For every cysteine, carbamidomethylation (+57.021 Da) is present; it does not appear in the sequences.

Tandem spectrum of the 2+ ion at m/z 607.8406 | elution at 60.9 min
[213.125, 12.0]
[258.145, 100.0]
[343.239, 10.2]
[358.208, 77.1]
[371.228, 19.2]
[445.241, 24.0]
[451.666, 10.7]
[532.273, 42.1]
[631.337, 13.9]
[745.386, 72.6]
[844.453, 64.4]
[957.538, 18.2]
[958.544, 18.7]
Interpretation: SGLIVNVSSPGGK (confidence 0.99)
Mods: none
Chemical formula: C52H91N15O18
Theoretical neutral mass: 1213.6667 Da
Mass error: -0.0 ppm
Protein match: Dehydrogenase/reductase SDR family member 1 (BV898_04131, A0A1W0X3B5)
Species: Hypsibius exemplaris
Order taken from the database: S1-L3, P10-K13
Assignments: [(258.145, "b3"), (358.208, "y4"), (371.228, "b4"), (445.241, "y5"), (532.273, "y6"), (631.337, "y7"), (745.386, "y8"), (844.453, "y9"), (957.538, "y10"), (958.544, "y10 isotope")]

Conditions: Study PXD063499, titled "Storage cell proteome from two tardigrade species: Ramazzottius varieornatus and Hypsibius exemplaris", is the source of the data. Species listed for the study: Ramazzottius varieornatus and Hypsibius exemplaris. Recorded for this sample: material: storage cells; treatment: starved 48 h. Peptides were generated by digestion with trypsin. Acquisition: HCD on Orbitrap Exploris 480.